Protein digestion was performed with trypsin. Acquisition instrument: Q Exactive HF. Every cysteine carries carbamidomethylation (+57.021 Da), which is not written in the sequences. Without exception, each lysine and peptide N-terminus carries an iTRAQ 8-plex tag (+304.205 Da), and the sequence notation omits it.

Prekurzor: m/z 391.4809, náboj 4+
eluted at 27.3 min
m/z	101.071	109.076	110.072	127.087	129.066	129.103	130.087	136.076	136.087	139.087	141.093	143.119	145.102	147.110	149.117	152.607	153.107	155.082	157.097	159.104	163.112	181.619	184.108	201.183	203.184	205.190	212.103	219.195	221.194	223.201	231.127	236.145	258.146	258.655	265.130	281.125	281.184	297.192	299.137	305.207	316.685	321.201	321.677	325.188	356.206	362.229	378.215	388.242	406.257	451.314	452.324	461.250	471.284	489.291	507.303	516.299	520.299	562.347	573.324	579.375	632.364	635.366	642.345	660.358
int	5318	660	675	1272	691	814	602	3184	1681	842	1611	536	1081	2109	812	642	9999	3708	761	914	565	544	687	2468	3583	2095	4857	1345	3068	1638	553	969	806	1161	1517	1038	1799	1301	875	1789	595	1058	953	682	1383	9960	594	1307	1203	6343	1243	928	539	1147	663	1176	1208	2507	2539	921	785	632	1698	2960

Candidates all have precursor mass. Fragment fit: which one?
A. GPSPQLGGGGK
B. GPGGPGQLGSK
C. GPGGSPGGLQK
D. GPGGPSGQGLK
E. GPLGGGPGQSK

C, which is GPGGSPGGLQK. The b and y ions that match come to 2 for A, 4 for B, 6 for C, 4 for D and 2 for E.

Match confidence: very high, 99%
Identified fragments: 362.229 is b1, 451.314 is y1, 101.071 is imm. Q, 212.103 is internal PGG, 660.358 is b5, 573.324 is b4, 562.347 is y2-NH3, 305.207 is intact tag, 642.345 is b5-H2O, 516.299 is b3, 579.375 is y2, 632.364 is a5